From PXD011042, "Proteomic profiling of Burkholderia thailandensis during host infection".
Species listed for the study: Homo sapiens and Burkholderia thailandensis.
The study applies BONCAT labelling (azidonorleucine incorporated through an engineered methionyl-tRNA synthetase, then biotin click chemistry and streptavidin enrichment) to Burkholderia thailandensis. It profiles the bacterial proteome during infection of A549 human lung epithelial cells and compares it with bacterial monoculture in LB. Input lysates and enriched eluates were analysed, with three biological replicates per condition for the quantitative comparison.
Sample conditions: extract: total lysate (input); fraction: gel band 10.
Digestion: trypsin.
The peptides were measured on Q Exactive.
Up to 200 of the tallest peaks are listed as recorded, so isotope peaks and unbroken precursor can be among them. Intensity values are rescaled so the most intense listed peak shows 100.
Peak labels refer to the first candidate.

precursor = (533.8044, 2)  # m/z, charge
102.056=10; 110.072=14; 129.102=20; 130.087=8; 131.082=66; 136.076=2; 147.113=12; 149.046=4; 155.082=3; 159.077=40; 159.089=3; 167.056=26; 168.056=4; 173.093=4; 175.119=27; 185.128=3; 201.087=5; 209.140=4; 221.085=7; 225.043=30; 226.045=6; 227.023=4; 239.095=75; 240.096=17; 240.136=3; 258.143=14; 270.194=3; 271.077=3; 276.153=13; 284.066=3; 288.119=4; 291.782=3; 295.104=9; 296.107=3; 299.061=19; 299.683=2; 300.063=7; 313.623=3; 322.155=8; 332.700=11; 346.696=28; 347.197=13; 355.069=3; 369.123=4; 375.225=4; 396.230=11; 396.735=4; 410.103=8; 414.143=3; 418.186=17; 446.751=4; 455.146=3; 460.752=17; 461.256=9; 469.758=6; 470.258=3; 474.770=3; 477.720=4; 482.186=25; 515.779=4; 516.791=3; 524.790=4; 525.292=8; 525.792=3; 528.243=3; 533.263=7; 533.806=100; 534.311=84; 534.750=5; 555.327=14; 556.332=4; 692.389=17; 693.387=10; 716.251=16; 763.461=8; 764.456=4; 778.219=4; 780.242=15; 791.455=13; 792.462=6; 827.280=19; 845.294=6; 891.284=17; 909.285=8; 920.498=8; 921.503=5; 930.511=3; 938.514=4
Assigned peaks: 102.056 -> imm. E, 110.072 -> imm. H, 129.102 -> y1-H2O, 130.087 -> y1-NH3, 147.113 -> y1, 258.143 -> y2-H2O, 270.194 -> b2, 276.153 -> y2, 346.696 -> b6 2+, 347.197 -> b6 2+ isotope, 375.225 -> y3, 396.230 -> b7 2+, 396.735 -> b7 2+ isotope, 460.752 -> b8 2+, 461.256 -> b8 2+ isotope, 525.292 -> prec-NH3 2+, 525.792 -> prec-NH3 2+ isotope, 533.806 -> prec 2+, 534.311 -> prec 2+ isotope, 555.327 -> b5, 556.332 -> b5 isotope, 692.389 -> b6, 693.387 -> b6 isotope, 763.461 -> a7, 791.455 -> b7, 792.462 -> b7 isotope, 920.498 -> b8, 921.503 -> b8 isotope
Plausible peptides:
#1 LRGVEHVEK (prob. 60%)